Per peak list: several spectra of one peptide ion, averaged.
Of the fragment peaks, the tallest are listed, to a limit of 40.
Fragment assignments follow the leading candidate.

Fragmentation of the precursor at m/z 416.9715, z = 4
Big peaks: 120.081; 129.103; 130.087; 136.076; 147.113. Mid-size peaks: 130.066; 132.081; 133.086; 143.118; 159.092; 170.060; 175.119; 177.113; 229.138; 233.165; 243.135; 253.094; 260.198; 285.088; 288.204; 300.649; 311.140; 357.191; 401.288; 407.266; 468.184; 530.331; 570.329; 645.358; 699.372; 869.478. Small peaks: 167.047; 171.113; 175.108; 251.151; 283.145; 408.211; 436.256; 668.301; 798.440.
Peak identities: 147.113 -> y1; 260.198 -> y2; 407.266 -> y3; 570.329 -> y4; 699.372 -> y5; 798.440 -> y6; 869.478 -> y7; 668.301 -> b6; 129.103 -> y1-H2O; 130.087 -> y1-NH3; 175.108 -> a2; 143.118 -> int AV-CO; 171.113 -> int AV; 253.094 -> int HD; 283.145 -> int YF-CO; 311.140 -> int YF; 468.184 -> int TNHD; 120.081 -> immonium F; 136.076 -> immonium Y
Peptide call: TTNHDVKAVEYFLK
Certainty: 0.99
Close rivals: none
PTMs: none
Calculated monoisotopic mass: 1663.8570 Da
Protein match: Adenylosuccinate lyase (purB, P0AB89)
Location: 88-101
Protein's organism: Escherichia coli

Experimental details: The material is from Escherichia coli. The experiment used HCD for fragmentation.